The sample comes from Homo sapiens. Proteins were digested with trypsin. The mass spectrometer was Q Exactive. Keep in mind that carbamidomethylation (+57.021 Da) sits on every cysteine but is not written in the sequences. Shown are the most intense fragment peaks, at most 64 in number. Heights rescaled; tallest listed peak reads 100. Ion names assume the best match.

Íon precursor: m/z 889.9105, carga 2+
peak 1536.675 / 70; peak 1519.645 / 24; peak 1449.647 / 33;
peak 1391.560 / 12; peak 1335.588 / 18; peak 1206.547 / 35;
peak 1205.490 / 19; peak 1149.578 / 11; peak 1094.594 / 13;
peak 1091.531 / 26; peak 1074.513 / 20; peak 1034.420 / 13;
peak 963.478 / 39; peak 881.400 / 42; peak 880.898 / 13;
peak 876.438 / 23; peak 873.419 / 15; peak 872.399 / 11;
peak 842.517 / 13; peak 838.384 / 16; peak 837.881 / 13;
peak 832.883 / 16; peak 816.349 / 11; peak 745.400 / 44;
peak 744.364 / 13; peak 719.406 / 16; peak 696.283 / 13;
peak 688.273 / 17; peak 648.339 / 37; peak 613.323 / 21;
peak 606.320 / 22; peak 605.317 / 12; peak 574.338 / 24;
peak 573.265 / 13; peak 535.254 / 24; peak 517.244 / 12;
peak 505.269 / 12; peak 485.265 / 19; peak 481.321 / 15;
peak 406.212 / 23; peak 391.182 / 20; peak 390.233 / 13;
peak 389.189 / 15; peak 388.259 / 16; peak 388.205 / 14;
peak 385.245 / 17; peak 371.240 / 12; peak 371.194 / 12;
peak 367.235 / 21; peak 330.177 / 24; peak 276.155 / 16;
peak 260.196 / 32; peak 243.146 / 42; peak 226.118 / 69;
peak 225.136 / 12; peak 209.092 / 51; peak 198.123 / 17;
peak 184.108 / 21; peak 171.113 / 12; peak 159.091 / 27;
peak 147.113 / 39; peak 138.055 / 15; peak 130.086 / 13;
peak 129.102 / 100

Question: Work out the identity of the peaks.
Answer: 147.113 -> y1 +K, 260.196 -> y2 +I, 388.259 -> y3 +Q, 574.338 -> y4 +W, 745.400 -> y6 +GN, 876.438 -> y7 +M, 963.478 -> y8 +S, 1091.531 -> y9 +Q, 1206.547 -> y10 +D, 1335.588 -> y11 +E, 1449.647 -> y12 +N, 1536.675 -> y13 +S, 832.883 -> y14^2 +K, 243.146 -> b2 +NK, 330.177 -> b3 +S, 573.265 -> b5 +NE, 816.349 -> b7 +DQ, 1034.420 -> b9 +SM, 1205.490 -> b11 +GN, 1391.560 -> b12 +W, 696.283 -> b12^2, 1519.645 -> b13 +Q, 129.102 -> y1-H2O, 130.086 -> y1-NH3, 1074.513 -> y9-NH3, 225.136 -> b2-H2O, 226.118 -> b2-NH3, 880.898 -> p-H2O^2, 881.400 -> p-NH3^2, 159.091 -> imm. W

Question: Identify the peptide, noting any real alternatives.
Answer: NKSNEDQSMGNWQIK
Estimated probability: 0.99
Next best: none in contention

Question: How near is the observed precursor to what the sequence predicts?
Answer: Calculated m/z: 889.9099; error: +0.6 ppm.